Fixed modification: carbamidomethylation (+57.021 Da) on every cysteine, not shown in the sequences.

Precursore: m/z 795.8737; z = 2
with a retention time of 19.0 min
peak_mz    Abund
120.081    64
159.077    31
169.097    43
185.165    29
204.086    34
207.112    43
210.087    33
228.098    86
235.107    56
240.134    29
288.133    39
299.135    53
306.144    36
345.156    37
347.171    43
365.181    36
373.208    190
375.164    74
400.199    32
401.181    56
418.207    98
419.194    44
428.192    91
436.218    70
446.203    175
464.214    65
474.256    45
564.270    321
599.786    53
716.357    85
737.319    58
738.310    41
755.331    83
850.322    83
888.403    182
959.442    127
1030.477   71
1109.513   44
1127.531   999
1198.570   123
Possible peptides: {"GTSFAPAAGDGNATPEK": "confident"}
Elemental formula: C67H103N19O26
Monoisotopic mass: 1589.7322 Da
Precursor error: +0.4 ppm
Explained intensity: 78%
Bond coverage: 9 of 16
Organism: Nezara viridula
Order taken from the database: G1-T2, S3-F4, G9-D10, G11-A13, P15-K17
Peak identities: 373.21: y3+ | 474.26: y4+ | 716.36: y7+ | 888.40: y9+ | 959.44: y10+ | 1030.48: y11+ | 1127.53: y12+ | 564.27: y12++ | 1198.57: y13+ | 599.79: y13++ | 159.08: b2+ | 464.21: b5+ | 1109.51: y12-H2O+ | 228.10: b3-H2O+ | 375.16: b4-H2O+ | 446.20: b5-H2O+ | 436.22: a5+ | 169.10: internal AP | 207.11: internal SF-CO | 235.11: internal SF | 240.13: internal APA | 288.13: internal SFA-H2O | 306.14: internal SFA | 120.08: immonium F

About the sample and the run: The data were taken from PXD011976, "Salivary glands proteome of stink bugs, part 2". Taxonomy: Nezara viridula. Salivary gland proteomes of two phytophagous stink bugs, the invasive brown marmorated stink bug and the native southern green stink bug, were characterised by LC-MS/MS to compare salivary protein functions relevant to plant-insect interactions. This part of the dataset holds the southern green stink bug sample. Conditions of this sample: material: salivary glands; sex and stage: mature female; extract: soluble protein extract, trypsin digest. Peptides were generated by digestion with trypsin. Analysis was carried out on Q Exactive Plus.